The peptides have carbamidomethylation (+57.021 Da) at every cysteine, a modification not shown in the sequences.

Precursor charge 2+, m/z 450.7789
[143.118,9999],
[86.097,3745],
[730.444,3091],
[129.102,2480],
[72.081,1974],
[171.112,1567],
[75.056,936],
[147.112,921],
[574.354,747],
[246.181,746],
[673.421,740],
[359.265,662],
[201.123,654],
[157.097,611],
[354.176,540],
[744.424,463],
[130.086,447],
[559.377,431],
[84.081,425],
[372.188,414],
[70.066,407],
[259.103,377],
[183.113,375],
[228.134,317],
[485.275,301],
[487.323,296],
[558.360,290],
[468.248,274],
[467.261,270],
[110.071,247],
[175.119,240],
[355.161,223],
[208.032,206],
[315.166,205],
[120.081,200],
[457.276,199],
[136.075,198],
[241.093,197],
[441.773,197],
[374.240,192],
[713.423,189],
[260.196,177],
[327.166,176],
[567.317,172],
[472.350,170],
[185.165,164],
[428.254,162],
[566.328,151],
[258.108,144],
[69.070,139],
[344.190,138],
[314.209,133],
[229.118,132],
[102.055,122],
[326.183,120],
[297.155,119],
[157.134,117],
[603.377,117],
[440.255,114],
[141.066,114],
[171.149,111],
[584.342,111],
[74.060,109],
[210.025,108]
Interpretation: GIGNSILVK
Estimated probability: 99%
Monoisotopic mass: 899.5440 Da; Mass error: -0.9 ppm; Explained intensity: 76%; Cleavages seen: 7 of 8; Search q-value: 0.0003; Protein: Enolase (eno, A0A9R0P5Q3); Species: Amycolatopsis mediterranei
Marked peaks: {"72.081": "Imm-V", "84.081": "Imm-K-NH3", "86.097": "Imm-L/I", "129.102": "y_1-H2O", "130.086": "y_1-NH3", "143.118": "a_2", "147.112": "y_1", "171.112": "b_2", "183.113": "int(SI-H2O)", "201.123": "int(SI)", "228.134": "b_3", "241.093": "int(GNS-H2O)", "246.181": "y_2", "259.103": "int(GNS)", "297.155": "int(NSI-H2O)", "314.209": "int(SIL)", "315.166": "int(NSI)", "359.265": "y_3", "372.188": "int(IGNS)", "441.773": "prec-H2O²⁺", "472.350": "y_4", "559.377": "y_5", "673.421": "y_6", "713.423": "y_7-NH3", "730.444": "y_7"}

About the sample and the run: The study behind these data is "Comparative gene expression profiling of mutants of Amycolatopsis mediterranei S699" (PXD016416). The material is from Amycolatopsis mediterranei S699. Experimental condition: material: cells. Proteins were digested with trypsin. The peptides were measured on Q Exactive.